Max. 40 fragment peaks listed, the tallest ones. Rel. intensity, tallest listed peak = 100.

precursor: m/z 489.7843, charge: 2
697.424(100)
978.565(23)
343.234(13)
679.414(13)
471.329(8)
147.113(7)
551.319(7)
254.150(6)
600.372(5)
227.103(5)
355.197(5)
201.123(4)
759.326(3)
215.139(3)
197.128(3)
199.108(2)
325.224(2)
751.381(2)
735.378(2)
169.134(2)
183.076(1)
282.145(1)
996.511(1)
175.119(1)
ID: [Gln->pyro-Glu]-QAVPEKPVK [0.99]
Mods: cyclisation to pyroglutamate on the N-terminus
Monoisotopic mass: 977.5546 Da
Error: -0.5 ppm
Observed mass: 977.554 Da
Order not fixed by the main ion series: Q1-A2, P7-V8
Fragment ions:
147.113	y1
169.134	int(VP-CO)
183.076	b2
197.128	int(VP)
199.108	int(PE-CO)
227.103	int(PE)
254.150	a3
282.145	b3
325.224	y3-H2O
343.234	y3
355.197	int(PEK)
471.329	y4
551.319	int(PEKPV)
600.372	y5
679.414	y6-H2O
697.424	y6
978.565	precursor

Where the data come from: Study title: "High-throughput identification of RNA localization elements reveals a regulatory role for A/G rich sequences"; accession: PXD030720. The sample comes from Mus musculus. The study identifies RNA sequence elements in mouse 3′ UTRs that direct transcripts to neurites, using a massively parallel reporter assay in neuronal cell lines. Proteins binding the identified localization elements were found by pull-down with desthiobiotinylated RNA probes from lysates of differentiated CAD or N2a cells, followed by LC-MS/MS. Sample conditions: material: RNA pull-down eluate from differentiated neuronal cell lysate; extract: desthiobiotinylated RNA affinity purification. Protease: trypsin. Instrument: Q Exactive HF. Peaks come from MaxQuant's processed lists, in which most multiply charged fragments are given as 1+.